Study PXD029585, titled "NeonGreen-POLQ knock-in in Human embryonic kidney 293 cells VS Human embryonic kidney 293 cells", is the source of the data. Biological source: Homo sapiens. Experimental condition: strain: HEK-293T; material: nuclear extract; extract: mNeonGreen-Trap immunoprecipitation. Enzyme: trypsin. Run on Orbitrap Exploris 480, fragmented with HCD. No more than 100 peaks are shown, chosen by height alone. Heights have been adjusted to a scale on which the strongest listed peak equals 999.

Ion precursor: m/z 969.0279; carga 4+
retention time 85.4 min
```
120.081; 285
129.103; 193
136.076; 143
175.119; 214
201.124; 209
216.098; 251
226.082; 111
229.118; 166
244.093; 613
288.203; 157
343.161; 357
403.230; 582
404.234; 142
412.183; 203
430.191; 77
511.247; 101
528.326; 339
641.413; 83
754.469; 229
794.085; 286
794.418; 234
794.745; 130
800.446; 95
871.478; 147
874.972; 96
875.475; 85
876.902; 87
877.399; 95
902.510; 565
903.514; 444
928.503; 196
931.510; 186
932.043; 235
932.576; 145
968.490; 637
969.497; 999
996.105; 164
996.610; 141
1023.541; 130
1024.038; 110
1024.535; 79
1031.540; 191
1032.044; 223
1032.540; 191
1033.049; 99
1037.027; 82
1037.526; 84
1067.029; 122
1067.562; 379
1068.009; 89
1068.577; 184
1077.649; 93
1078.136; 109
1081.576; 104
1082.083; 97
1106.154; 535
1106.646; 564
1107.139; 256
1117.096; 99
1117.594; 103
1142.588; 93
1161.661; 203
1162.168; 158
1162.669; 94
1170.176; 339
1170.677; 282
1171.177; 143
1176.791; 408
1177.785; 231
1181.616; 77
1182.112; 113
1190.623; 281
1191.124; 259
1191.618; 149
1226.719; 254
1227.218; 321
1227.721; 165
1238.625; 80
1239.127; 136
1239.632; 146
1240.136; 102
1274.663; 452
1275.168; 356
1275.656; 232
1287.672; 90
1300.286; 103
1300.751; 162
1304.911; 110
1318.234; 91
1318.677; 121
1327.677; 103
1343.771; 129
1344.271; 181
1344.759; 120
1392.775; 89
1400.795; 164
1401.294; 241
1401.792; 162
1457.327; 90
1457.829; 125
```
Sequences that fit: {"NEVSVTDSQLNSFLQGYQTQETVKPVILLIPQKR": "99%"}
Modified residues: none
Chemical formula: C172H282N46O55
Mass error: +3.6 ppm
Backbone bonds with an ion: 15 of 33
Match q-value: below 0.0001
Neutral mass: 3872.082 Da
Fragment assignments:
immonium F: 120.081
immonium Y: 136.076
y1+: 175.119
a2+: 216.098
b2-H2O+: 226.082
b2+: 244.093
b3+: 343.161
b4-H2O+: 412.183
b4+: 430.191
b5-H2O+: 511.247
y4+: 528.326
y5+: 641.413
y17++: 996.105
y17++ iso1: 996.610
y18++: 1077.649
y19++: 1106.154
y20-NH3++: 1161.661
y20-NH3++ iso1: 1162.168
y20-NH3++ iso2: 1162.669
y20++: 1170.176
y20++ iso1: 1170.677
y20++ iso2: 1171.177
y10+: 1176.791
y10+ iso1: 1177.785
y21++: 1226.719
y21++ iso1: 1227.218
y21++ iso2: 1227.721
y23++: 1343.771
y23++ iso1: 1344.271
y24++: 1400.795
y24++ iso1: 1401.294
y24++ iso2: 1401.792
y25++: 1457.327
y25++ iso1: 1457.829
Probably mixed in: RGSFPLAAAGPSQSPAPPLPEEDRMDLNPSFLGIALR [z=4] - y2+ 288.203, b8+ 800.446, b9+ 871.478, b10+ 928.503, b14+ 1327.677